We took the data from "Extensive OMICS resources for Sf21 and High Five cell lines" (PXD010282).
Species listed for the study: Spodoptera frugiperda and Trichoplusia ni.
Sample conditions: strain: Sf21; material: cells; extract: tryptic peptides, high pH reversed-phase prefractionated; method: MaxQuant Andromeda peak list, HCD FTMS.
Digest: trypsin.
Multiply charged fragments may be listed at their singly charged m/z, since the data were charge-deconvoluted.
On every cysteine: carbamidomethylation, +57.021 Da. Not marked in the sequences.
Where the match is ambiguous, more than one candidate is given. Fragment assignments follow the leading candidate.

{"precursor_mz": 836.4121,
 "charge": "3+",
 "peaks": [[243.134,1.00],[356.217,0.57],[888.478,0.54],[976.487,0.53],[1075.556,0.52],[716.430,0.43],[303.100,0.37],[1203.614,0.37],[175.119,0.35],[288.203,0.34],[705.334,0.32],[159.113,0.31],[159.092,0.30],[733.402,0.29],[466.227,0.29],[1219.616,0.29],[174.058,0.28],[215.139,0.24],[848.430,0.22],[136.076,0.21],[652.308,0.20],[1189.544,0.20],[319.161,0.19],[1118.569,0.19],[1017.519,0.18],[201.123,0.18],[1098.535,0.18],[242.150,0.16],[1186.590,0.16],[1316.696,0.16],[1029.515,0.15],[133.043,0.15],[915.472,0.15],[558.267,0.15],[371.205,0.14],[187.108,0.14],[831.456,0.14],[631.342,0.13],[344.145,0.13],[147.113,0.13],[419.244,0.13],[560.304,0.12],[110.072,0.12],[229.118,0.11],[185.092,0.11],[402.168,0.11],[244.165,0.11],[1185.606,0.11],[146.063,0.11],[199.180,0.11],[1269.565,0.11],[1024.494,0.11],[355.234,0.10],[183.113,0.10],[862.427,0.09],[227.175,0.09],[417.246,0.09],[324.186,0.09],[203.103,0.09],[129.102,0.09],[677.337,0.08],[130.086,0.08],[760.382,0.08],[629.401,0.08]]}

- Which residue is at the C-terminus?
  R = arginine.

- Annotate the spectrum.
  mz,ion
175.119,y(1) +R
288.203,y(2) +I
417.246,y(3) +E
629.401,y(5) +VI
716.430,y(6) +S
831.456,y(7) +N[Deamidated]
888.478,y(8) +G
1017.519,y(9) +E
1118.569,y(10) +T
1219.616,y(11) +T
187.108,b(2) +SV
558.267,b(5) +YAH
705.334,b(6) +F
915.472,b(8) +PI
1029.515,b(9) +N
1189.544,b(10) +C
159.113,a(2)
677.337,a(6)
356.217,internal IEI
110.072,Imm-H
133.043,Imm-C(cam)
136.076,Imm-Y

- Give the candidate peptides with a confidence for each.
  {"SVYAHFPINCVTTEGN[Deamidated]SVIEIR": 0.99}

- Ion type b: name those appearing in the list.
  b2, b5, b6, b8, b9 and b10.

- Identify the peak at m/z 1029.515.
  The peak at m/z 1029.515 is assigned to b(9), which represents the first 9 residues (SVYAHFPIN), charge 1+.

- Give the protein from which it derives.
  Large ribosomal subunit protein uL6 (RpL9, Q963B7, Spodoptera frugiperda), residues 92 to 113.

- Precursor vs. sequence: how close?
  The error is -0.7 ppm, given a calculated m/z of 836.4127.